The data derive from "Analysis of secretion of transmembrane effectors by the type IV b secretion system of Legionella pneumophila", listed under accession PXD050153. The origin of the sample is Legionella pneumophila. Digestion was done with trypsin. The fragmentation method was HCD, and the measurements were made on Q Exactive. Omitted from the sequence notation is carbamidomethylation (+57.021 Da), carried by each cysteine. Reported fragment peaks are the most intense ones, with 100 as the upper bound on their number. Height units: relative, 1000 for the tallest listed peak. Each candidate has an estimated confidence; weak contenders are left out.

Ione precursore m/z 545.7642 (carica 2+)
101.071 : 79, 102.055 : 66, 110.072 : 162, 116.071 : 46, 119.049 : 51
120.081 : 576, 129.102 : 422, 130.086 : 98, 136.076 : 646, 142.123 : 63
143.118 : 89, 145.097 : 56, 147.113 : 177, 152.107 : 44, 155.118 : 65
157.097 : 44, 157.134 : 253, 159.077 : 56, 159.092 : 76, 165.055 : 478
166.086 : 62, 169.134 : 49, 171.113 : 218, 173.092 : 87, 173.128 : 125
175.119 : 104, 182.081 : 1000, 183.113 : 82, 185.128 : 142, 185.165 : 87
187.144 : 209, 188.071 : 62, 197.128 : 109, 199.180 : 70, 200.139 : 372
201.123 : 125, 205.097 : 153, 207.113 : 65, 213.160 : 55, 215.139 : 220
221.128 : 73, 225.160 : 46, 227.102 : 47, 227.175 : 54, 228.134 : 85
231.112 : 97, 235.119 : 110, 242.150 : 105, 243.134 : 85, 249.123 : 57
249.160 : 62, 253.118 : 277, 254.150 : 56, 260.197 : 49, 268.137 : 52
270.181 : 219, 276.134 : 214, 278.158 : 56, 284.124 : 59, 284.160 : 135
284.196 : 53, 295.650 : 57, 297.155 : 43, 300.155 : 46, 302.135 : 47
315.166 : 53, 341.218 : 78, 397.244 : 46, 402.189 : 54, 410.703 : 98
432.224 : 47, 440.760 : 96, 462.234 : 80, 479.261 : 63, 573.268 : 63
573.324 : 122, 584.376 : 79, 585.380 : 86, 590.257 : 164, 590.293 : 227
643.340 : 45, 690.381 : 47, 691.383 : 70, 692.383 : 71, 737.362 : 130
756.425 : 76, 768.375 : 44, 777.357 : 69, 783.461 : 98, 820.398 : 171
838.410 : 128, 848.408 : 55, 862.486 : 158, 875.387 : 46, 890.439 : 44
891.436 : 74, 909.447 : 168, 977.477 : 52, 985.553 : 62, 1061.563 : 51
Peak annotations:
mz,ion
182.08,y1
253.12,y2
315.17,b3
462.23,b4
590.29,b5
295.65,b5++
737.36,b6
838.41,b7
909.45,b8
297.16,b3-H2O
573.27,b5-NH3
820.40,b7-H2O
410.70,b7-H2O++
891.44,b8-H2O
101.07,imm Q
102.06,imm E
120.08,imm F
136.08,imm Y
Top candidate: KGEFQFTAY, firm
PTMs: none
Formula: C52H71N11O15
Explained intensity: 32%
Cleavages seen: 6 of 8
Neutral mass: 1089.514 Da
Peptide ends: one end was not made by the enzyme